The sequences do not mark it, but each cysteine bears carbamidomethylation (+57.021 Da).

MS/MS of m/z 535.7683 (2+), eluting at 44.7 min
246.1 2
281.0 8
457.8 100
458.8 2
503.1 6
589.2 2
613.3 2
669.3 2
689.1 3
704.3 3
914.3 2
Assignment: GVPLDMPDAR - high, 99%
PTMs: none
Precursor error: -0.5 ppm
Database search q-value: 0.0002
Protein: Cytoskeleton-associated protein CAP5.5 (TCDM_05540, V5DES7)
Protein positions: 567-576
Taxon: Trypanosoma cruzi
Stretches of unproven order: G1-V2, P3-L4, P7-D8, A9-R10
Peak identities:
y2: 246.1
y8^2: 457.8
y5: 589.2
b6: 613.3
y6: 704.3
y8: 914.3

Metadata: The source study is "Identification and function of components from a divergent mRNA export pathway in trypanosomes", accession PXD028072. The sample originates from Trypanosoma cruzi Dm28c. The proteins underwent trypsin digestion. Spectrometer: LTQ Orbitrap XL ETD. MS2 resolution: low (0.5 m/z tolerance).